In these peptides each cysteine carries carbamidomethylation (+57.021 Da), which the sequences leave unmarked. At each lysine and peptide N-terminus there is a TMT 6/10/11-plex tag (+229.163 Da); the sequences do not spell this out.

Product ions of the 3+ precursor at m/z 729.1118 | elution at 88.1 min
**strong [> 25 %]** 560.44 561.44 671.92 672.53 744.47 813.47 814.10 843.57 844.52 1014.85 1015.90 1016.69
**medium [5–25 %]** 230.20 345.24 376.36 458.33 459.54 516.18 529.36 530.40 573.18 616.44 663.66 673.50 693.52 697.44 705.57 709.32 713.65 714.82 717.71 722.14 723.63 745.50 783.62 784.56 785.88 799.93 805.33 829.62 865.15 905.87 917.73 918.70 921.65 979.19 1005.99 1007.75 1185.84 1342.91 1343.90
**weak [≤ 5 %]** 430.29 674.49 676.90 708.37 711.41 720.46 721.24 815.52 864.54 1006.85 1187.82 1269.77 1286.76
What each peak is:
ion	m/z
y(1) +K	376.36
y(3) +PS	560.44
y(4) +K	917.73
y(4)(2+)	459.54
y(5)(2+) +L	516.18
y(6)(2+) +N	573.18
y(8) +PT	1342.91
y(8)(2+)	671.92
y(11)(2+) +GAV	785.88
y(13)(2+) +AS	864.54
b(1) +D	345.24
b(2) +L	458.33
b(3) +A	529.36
b(4) +S	616.44
b(6) +GA	744.47
b(7) +V	843.57
b(12)(2+)	813.47
b(14)(2+) +PS	905.87
a(2)	430.29
b(3) iso1	530.40
y(3) iso1	561.44
b(6) iso1	745.50
b(7) iso1	844.52
y(4) iso1	918.70
Possible identities:
- DLASGAVPTNLKPSK, 99%
Theoretical neutral mass: 2184.3087 Da; Mass error: +2.2 ppm; Matched intensity: 44%; Bond coverage: 11 of 14; Protein match: Microtubule-associated protein 1A (MAP1A, P78559); Residues: 298-312; Measured neutral mass: 2184.314 Da; Residues whose order the peaks leave open: G5-A6, P8-T9, P13-S14

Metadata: Sample: Homo sapiens. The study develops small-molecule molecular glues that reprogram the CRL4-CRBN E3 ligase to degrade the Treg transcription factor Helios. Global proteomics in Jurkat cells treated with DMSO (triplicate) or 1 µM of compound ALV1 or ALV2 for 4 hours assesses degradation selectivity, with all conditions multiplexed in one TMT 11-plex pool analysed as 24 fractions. Recorded for this sample: run type: fraction series; strain: Jurkat; material: cells; health: T-cell acute lymphoblastic leukemia cell line; time: 4 hours; tmt channels: vehicle (DMSO) x3, ALV1 1 µM, ALV2 1 µM; fraction: 10. Digestion of the proteins employed trypsin. These are CID spectra acquired on Orbitrap Fusion Lumos. Expect fragment mass errors of up to 0.5 m/z.